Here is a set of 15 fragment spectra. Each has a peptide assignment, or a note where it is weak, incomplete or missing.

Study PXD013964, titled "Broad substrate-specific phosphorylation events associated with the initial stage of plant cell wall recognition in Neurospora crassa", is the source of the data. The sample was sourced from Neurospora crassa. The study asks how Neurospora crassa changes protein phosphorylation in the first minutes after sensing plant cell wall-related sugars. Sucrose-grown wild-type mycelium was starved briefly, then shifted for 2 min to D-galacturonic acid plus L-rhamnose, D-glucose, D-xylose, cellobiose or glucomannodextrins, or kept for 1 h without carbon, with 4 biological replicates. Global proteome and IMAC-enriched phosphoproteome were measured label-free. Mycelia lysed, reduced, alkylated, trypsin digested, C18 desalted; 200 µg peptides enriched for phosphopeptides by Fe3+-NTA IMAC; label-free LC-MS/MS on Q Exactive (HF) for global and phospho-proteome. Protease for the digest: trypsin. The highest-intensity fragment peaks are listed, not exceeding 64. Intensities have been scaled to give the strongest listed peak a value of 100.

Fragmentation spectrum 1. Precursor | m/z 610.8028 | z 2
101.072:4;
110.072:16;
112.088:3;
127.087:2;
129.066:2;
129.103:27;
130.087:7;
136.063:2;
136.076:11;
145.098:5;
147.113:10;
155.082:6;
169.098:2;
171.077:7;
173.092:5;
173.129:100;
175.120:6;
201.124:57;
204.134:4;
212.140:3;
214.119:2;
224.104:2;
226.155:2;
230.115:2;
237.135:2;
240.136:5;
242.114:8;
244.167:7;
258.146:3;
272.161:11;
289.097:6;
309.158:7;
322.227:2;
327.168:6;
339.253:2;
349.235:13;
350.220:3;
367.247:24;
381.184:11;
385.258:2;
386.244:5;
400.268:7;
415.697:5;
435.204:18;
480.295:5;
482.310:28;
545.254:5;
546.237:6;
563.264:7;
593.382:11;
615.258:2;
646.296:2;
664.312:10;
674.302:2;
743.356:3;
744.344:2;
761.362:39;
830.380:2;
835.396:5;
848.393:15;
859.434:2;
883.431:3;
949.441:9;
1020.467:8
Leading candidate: SLATSPTQC(cam)QK [firm]
Precursor mass error: +3.6 ppm
Matched intensity: 67%
Bond coverage: 8 of 10
Measured neutral mass: 1219.591 Da
Fragment annotation: imm. Q 101.072, y1-H2O 129.103, y1-NH3 130.087, int AT-CO 145.098, y1 147.113, int AT-H2O 155.082, int AT 173.092, a2 173.129, b2 201.124, int TQ 230.115, a3 244.167, y2-NH3 258.146, b3 272.161, int QC(cam) 289.097, int PTQ-H2O 309.158, int PTQ 327.168, y6++ 381.184, y7-H2O++ 415.697, y3 435.204, y4-H2O 545.254, y4-NH3 546.237, y4 563.264, int PTQC(cam)Q 615.258, y5-H2O 646.296, y5 664.312, y6-H2O 743.356, y6-NH3 744.344, y6 761.362, y7-H2O 830.380, y7 848.393, y8 949.441

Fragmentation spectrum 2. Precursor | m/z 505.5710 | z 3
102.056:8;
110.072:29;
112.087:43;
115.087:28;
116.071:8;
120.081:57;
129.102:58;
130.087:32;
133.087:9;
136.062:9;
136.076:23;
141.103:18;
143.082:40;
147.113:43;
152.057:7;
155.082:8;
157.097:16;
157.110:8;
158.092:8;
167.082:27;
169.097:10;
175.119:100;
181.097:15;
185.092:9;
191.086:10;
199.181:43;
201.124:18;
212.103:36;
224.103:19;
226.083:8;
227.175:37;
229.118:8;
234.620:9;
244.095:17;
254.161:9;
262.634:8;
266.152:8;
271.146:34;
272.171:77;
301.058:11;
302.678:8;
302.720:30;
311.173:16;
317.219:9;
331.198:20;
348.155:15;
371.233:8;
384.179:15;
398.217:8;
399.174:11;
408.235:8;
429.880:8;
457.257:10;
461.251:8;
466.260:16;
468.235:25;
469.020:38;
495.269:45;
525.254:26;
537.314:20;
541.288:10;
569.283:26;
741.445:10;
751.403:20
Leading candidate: no peptide assigned
Measured neutral mass: 1513.691 Da

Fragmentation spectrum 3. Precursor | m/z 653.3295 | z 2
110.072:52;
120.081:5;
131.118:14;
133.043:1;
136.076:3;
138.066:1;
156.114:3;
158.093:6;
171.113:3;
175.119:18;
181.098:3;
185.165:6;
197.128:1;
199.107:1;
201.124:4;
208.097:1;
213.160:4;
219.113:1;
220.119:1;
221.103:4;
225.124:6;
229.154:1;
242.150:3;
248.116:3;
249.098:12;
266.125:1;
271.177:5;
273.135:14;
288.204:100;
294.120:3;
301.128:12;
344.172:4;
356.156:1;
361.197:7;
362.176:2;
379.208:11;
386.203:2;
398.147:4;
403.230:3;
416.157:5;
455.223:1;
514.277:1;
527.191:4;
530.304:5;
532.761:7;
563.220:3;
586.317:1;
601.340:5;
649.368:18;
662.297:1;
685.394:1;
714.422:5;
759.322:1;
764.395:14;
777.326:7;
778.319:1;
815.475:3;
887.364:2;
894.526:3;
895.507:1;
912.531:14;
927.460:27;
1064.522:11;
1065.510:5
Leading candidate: LQHYDFVDLR [firm]
Precursor mass error: -5.3 ppm
Matched intensity: 70%
Bond coverage: 7 of 9
Measured neutral mass: 1304.644 Da
Fragment annotation: imm. H 110.072, imm. F 120.081, imm. Y 136.076, y1-NH3 158.093, y1 175.119, b2-NH3 225.124, b2 242.150, int QH 266.125, y2-NH3 271.177, int HY-CO 273.135, y2 288.204, int HY 301.128, b3-H2O 361.197, b3 379.208, y3-NH3 386.203, y3 403.230, int HYD 416.157, y7-H2O++ 455.223, y8++ 532.761, y5 649.368, y6 764.395, y7 927.460, y8 1064.522

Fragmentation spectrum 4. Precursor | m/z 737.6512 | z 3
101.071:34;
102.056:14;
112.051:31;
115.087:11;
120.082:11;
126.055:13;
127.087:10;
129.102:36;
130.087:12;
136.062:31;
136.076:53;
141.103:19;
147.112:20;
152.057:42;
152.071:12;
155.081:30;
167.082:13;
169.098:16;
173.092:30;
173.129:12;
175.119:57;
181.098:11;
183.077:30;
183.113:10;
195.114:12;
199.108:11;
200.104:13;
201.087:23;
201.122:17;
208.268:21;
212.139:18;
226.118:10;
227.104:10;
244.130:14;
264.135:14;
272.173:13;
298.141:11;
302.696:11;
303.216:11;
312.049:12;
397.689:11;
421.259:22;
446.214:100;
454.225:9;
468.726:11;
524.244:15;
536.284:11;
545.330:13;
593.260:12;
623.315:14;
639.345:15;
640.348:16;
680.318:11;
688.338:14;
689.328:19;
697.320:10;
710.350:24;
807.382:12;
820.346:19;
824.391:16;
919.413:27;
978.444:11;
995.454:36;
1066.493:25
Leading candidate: PPPEGDSAS(ph)VQAGNNSSDFVR [tentative]; PPPEGDS(ph)ASVQAGNNSSDFVR [tentative]
Localization is not certain.
Measured neutral mass: 2209.932 Da
Fragment annotation (top candidate): imm. Q 101.071, imm. E 102.056, imm. F 120.082, y1 175.119, b2 195.114, y3 421.259, y4 536.284, b6 593.260, y5 623.315, y6 710.350, b9-H3PO4 820.346, y7 824.391, b10-H3PO4 919.413, y9 995.454, y10 1066.493

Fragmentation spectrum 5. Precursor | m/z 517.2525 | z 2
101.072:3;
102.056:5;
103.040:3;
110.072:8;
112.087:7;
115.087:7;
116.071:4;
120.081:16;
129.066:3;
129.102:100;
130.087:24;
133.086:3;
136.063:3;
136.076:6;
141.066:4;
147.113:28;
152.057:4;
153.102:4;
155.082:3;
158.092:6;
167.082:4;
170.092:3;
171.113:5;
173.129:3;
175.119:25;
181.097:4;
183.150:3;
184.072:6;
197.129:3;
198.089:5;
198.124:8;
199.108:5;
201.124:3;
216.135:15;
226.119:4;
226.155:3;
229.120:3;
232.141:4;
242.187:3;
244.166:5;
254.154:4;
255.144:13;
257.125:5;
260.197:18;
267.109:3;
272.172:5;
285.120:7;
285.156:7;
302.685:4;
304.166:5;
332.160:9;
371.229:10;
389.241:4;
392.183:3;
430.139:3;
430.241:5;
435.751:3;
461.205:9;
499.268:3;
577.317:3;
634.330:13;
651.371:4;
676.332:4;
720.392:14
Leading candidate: SKS(ph)YVELK [firm]
Precursor mass error: +1.1 ppm
Matched intensity: 51%
Bond coverage: 5 of 7
Measured neutral mass: 1032.490 Da
Fragment annotation: imm. E 102.056, y1-H2O 129.102, y1-NH3 130.087, imm. Y 136.076, y1 147.113, b2-H2O 198.124, b2-NH3 199.108, b2 216.135, y2-H2O 242.187, y2 260.197, b3-H3PO4 285.156, y3-H2O 371.229, y3 389.241, int YVE 392.183, int S(ph)YV 430.139, y5 651.371, b6-H3PO4 676.332, y6-H3PO4 720.392

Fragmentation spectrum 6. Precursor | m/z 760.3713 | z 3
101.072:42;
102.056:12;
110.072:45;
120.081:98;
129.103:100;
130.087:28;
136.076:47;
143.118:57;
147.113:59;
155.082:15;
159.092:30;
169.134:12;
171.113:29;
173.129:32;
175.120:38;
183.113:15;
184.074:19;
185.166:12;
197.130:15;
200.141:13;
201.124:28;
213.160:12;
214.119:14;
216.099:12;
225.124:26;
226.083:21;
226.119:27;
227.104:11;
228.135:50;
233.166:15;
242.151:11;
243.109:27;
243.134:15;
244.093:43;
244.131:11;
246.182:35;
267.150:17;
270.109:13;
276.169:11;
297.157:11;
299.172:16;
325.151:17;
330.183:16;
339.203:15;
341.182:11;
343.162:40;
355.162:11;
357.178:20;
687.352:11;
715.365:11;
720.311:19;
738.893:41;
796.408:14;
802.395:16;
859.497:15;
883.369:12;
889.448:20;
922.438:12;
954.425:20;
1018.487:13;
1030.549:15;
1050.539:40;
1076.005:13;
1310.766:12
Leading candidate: KDEEWDMANITWTLTNRR [good]
Precursor mass error: +5.3 ppm
Matched intensity: 16%
Bond coverage: 6 of 17
Measured neutral mass: 2278.092 Da
Fragment annotation: imm. E 102.056, imm. W 159.092, y1 175.120, b2-H2O 226.119, b2-NH3 227.104, b2 244.131, b3-H2O 355.162, y12++ 738.893, y13++ 796.408, y14++ 889.448, y16++ 1018.487, y8-NH3 1030.549, y17++ 1076.005

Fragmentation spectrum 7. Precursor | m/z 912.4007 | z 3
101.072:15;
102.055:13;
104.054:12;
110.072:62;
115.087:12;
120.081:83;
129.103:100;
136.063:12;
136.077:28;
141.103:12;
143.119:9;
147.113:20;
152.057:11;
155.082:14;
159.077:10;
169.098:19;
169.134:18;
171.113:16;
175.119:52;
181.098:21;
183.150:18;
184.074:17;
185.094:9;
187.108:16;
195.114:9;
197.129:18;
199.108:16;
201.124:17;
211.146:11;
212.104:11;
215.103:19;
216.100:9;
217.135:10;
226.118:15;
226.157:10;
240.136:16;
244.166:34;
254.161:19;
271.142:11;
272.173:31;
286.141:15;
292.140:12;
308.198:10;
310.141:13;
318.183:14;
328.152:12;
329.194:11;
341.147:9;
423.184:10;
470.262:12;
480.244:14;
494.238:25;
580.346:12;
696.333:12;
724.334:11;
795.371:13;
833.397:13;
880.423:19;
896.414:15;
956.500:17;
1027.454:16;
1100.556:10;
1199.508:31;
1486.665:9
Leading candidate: KSST(ph)VIPGHMMSSIGDMTASTEMTR [tentative]; KSS(ph)TVIPGHMMSSIGDMTASTEMTR [speculative]; KS(ph)STVIPGHMMSSIGDMTASTEMTR [speculative]
Localization is not certain.
Measured neutral mass: 2734.180 Da
Fragment annotation (top candidate): imm. E 102.055, imm. M 104.054, imm. H 110.072, y1 175.119, b2-NH3 199.108, b3-NH3 286.141, int PGH 292.140, int PGHM 423.184, b9++ 494.238, b6 696.333, y6 724.334, y7 795.371, b8-NH3 833.397, y8 896.414, y9 1027.454, y11 1199.508, y14 1486.665

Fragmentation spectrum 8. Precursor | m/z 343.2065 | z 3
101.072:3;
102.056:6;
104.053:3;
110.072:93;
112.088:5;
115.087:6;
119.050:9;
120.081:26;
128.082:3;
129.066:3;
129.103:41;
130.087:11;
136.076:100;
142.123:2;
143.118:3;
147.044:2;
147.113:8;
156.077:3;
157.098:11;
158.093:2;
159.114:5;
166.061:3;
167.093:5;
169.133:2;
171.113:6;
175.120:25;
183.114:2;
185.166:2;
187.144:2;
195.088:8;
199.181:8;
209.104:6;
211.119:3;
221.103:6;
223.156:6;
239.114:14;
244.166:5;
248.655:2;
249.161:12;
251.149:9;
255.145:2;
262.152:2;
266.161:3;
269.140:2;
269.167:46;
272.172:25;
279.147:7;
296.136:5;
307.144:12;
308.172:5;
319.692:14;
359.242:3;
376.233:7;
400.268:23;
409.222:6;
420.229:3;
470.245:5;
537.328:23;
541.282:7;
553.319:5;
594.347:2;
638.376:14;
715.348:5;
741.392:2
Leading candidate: YILTHKPR [firm]
Precursor mass error: +0.2 ppm
Matched intensity: 60%
Bond coverage: 6 of 7
Measured neutral mass: 1026.598 Da
Fragment annotation: imm. H 110.072, imm. R-NH3 112.088, imm. Y 136.076, y1-NH3 158.093, y1 175.120, int TH-CO 211.119, int TH-H2O 221.103, int TH 239.114, a2 249.161, y2-NH3 255.145, int HK 266.161, y4++ 269.167, y2 272.172, y5++ 319.692, y6++ 376.233, y3 400.268, y4 537.328, y5 638.376

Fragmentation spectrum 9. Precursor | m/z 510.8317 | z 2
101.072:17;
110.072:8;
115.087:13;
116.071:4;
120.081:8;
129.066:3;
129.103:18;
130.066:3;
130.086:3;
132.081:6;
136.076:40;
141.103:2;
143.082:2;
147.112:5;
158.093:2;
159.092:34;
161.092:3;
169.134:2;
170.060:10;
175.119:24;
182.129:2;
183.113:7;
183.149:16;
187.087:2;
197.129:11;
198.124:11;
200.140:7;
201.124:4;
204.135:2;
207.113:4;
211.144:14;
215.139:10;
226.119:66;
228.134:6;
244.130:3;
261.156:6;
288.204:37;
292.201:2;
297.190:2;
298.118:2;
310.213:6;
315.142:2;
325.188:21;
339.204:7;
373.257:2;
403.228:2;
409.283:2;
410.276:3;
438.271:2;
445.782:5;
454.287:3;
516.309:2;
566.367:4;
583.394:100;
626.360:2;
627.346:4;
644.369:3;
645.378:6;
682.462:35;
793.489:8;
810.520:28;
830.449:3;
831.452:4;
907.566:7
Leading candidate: LPQVPIVVR [firm]
Precursor mass error: -0.3 ppm
Matched intensity: 45%
Bond coverage: 6 of 8
Measured neutral mass: 1019.649 Da
Fragment annotation: imm. Q 101.072, y1-NH3 158.093, y1 175.119, a2 183.149, b2 211.144, y5++ 292.201, int VPI 310.213, int PQV 325.188, b3 339.204, y3 373.257, int VPIV 409.283, a4 410.276, b4 438.271, y8-NH3++ 445.782, y8++ 454.287, y5-NH3 566.367, y5 583.394, y6 682.462, y7-NH3 793.489, y7 810.520, y8 907.566

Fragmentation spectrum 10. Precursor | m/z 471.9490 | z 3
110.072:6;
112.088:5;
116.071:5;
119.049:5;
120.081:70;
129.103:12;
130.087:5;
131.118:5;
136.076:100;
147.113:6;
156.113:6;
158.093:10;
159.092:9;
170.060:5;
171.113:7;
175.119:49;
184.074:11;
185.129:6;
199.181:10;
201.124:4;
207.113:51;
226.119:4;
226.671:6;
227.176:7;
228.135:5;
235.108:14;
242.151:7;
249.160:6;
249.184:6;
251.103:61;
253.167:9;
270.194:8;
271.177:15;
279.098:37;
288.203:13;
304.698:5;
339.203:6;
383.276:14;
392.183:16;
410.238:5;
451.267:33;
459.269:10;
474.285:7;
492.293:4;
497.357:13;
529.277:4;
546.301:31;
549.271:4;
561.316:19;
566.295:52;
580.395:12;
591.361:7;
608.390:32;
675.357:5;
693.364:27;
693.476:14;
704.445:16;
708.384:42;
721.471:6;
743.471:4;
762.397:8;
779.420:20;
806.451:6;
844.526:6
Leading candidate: LRLPQIFSNGLR [firm]
Precursor mass error: -0.0 ppm
Matched intensity: 37%
Bond coverage: 8 of 11
Measured neutral mass: 1412.825 Da
Fragment annotation: imm. R-NH3 112.088, imm. F 120.081, y1-NH3 158.093, y1 175.119, b2-NH3 253.167, b2 270.194, y2-NH3 271.177, y2 288.203, b5++ 304.698, int LPQ 339.203, b3 383.276, y4 459.269, y5-NH3 529.277, y5 546.301, a5 580.395, b5-NH3 591.361, b5 608.390, y6-H2O 675.357, y6 693.364, a6 693.476, b6-NH3 704.445, b6 721.471, y7 806.451

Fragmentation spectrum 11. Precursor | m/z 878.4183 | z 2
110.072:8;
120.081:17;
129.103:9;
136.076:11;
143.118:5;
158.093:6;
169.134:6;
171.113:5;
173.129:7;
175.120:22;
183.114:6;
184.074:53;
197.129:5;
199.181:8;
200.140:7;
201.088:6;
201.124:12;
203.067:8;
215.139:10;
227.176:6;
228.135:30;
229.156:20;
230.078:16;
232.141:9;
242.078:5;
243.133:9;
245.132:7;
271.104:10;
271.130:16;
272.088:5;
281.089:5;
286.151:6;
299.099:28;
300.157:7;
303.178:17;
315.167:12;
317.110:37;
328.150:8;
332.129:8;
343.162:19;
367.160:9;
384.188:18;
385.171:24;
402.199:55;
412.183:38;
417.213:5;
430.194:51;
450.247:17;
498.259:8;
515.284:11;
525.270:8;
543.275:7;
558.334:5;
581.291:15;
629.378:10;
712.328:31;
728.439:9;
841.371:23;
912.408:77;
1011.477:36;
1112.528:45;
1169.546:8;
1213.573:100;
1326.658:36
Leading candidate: SDGGLITTVAEMMFAGR [good]
Precursor mass error: -6.3 ppm
Matched intensity: 75%
Bond coverage: 14 of 16
Measured neutral mass: 1754.822 Da
Fragment annotation: imm. F 120.081, int GL-CO 143.118, y1-NH3 158.093, int GL 171.113, int TV-CO 173.129, y1 175.120, int TV-H2O 183.114, int IT-H2O 197.129, int LI-CO 199.181, int AE 201.088, int TV 201.124, b2 203.067, int IT 215.139, int LI 227.176, int GGL 228.135, int DGG 230.078, y2 232.141, b3-H2O 242.078, y3-NH3 286.151, b4-H2O 299.099, int VAE 300.157, y3 303.178, b4 317.110, int AEM 332.129, int DGGL 343.162, a5 402.199, b5-H2O 412.183, b5 430.194, y4 450.247, a6 515.284, b6-H2O 525.270, b6 543.275, y5 581.291, y6 712.328, y7 841.371, y8 912.408, y9 1011.477, y10 1112.528, y11 1213.573, y12 1326.658

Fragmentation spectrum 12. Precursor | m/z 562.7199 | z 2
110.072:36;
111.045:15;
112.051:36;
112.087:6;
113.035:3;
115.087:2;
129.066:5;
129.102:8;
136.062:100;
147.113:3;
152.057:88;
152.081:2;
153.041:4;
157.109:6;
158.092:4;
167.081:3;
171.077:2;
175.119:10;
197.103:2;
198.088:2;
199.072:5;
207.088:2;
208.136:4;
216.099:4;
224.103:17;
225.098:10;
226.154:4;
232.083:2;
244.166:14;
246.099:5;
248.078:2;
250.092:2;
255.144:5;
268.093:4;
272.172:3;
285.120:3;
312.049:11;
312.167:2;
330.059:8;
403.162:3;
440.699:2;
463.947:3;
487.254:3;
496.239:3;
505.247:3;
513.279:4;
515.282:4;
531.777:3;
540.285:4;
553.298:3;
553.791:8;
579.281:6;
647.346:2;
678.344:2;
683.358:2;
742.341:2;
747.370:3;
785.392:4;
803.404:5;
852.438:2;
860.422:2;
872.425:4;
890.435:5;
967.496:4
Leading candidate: TNS(ph)YSTM(ox)PK [good]
Precursor mass error: -0.4 ppm
Matched intensity: 11%
Bond coverage: 5 of 8
Measured neutral mass: 1123.425 Da
Fragment annotation: y1-H2O 129.102, y1 147.113, b2-H2O 198.088, b2-NH3 199.072, b2 216.099, y2-H2O 226.154, y2 244.166, b3-H3PO4 285.120, y5-CH4SO 515.282, y5 579.281, y6-CH4SO 678.344, y6 742.341

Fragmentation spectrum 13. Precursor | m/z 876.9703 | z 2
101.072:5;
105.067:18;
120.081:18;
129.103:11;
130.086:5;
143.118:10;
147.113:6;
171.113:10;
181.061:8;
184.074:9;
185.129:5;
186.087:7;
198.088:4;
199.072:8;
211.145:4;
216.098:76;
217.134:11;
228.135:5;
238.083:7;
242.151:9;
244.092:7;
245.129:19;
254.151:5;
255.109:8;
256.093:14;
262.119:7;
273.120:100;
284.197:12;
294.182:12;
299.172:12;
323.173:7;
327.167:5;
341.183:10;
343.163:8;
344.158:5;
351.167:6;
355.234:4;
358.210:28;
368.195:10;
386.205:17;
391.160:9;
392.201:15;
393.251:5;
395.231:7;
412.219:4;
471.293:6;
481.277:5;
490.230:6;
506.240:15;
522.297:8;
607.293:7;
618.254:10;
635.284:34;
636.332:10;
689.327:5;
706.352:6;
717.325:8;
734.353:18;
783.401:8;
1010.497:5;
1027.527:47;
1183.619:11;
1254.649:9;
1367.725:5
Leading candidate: SQGILAGVPFFNEVFK [firm]
Precursor mass error: +0.8 ppm
Matched intensity: 83%
Bond coverage: 12 of 15
Measured neutral mass: 1751.926 Da
Fragment annotation: imm. Q 101.072, imm. F 120.081, y1-H2O 129.103, y1-NH3 130.086, int GI-CO 143.118, y1 147.113, int GI 171.113, int LA 185.129, int QG 186.087, b2-H2O 198.088, b2-NH3 199.072, b2 216.098, int PF-CO 217.134, int AGV 228.135, int LAG 242.151, int NE 244.092, int PF 245.129, int GVP 254.151, b3-H2O 255.109, b3-NH3 256.093, int FN 262.119, b3 273.120, int GIL 284.197, y2 294.182, int QGI 299.172, int NEV 343.163, int GILA 355.234, a4 358.210, b4-H2O 368.195, b4 386.205, int FNE 391.160, int PFF 392.201, y3 393.251, b5-H2O 481.277, int FNEV 490.230, int PFFN 506.240, y4 522.297, int PFFNE 635.284, y5 636.332, int PFFNEV 734.353, y6 783.401, y8-NH3 1010.497, y8 1027.527, y10 1183.619, y11 1254.649, y12 1367.725

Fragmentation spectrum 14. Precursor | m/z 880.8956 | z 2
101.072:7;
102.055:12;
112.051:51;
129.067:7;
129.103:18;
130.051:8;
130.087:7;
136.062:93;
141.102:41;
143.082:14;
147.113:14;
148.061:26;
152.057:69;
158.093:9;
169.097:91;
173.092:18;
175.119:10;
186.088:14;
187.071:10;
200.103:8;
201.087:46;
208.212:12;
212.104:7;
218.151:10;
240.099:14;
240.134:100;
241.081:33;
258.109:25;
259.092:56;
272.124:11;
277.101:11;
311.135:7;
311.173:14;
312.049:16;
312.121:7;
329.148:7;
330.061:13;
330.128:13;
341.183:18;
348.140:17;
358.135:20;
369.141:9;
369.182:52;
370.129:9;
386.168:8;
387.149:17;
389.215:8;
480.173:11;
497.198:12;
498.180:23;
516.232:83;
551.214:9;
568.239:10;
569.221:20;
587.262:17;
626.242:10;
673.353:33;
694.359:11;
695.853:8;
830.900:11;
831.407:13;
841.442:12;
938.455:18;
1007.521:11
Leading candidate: NAGDVQAPS(ph)PAPGATAEK [good]
Precursor mass error: -0.7 ppm
Matched intensity: 12%
Bond coverage: 5 of 17
Measured neutral mass: 1759.777 Da
Fragment annotation: imm. Q 101.072, imm. E 102.055, y1-H2O 129.103, y1-NH3 130.087, y1 147.113, a2 158.093, b2 186.088, b4 358.135, b6-NH3 568.239, y7 673.353, y9 841.442, y11-H3PO4 1007.521

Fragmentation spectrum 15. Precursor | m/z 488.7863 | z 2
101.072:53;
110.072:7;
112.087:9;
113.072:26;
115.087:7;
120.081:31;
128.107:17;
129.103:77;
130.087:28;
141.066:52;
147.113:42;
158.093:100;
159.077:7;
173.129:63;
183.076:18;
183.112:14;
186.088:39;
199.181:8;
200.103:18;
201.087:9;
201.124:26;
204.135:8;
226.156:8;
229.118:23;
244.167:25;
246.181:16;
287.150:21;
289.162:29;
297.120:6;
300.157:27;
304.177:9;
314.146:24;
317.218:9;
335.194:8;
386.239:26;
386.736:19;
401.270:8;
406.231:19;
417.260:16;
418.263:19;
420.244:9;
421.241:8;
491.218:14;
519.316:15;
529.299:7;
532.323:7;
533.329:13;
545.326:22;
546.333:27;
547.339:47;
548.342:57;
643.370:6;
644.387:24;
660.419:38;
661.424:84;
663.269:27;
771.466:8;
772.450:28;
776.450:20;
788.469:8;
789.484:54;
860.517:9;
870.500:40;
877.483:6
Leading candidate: VTTGVLASTK [firm]
Precursor mass error: -2.1 ppm
Matched intensity: 20%
Bond coverage: 5 of 9
Measured neutral mass: 975.558 Da
Fragment annotation: y1-H2O 129.103, y1-NH3 130.087, y1 147.113, a2 173.129, b2-H2O 183.112, b2 201.124, y3 335.194, y4 406.231, y5 519.316, y8 776.450